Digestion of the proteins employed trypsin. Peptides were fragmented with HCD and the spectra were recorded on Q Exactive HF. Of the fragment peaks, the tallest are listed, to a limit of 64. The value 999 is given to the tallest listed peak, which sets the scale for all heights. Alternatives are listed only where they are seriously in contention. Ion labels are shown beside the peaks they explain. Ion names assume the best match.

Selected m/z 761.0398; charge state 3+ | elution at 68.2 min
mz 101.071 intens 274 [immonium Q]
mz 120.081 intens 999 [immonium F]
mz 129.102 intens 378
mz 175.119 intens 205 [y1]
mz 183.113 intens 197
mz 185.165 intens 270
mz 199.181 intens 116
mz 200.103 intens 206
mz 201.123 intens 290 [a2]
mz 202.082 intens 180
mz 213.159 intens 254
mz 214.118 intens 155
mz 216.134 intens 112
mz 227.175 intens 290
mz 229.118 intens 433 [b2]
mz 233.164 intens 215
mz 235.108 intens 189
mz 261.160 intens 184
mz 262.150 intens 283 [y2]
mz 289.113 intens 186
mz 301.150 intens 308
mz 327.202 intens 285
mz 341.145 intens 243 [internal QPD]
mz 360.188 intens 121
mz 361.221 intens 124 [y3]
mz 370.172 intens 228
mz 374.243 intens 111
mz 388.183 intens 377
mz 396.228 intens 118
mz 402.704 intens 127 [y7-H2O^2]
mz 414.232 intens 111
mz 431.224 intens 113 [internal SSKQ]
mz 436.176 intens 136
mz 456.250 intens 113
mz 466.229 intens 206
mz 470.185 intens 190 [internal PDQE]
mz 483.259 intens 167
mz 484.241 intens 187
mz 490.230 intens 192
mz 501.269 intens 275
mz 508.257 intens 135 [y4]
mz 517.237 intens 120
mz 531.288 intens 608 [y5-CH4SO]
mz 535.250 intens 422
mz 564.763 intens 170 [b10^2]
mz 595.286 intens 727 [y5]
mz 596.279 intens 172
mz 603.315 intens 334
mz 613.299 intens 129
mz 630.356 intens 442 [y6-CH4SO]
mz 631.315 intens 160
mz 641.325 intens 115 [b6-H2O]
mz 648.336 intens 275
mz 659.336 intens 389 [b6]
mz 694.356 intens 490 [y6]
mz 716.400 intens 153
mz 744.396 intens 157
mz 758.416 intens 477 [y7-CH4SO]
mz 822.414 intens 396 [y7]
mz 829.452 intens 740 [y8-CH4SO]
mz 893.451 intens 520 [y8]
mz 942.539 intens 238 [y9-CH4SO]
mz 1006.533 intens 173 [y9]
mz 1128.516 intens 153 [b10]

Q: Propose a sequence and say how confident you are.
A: LDSSKQPDQEFLAQVSM[Oxidation]VSR 99%

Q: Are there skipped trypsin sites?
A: Cleavage did not occur after K5; the total is 1.

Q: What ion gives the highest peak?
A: The ion at m/z 120.081 is immonium F, corresponding to the immonium ion of phenylalanine.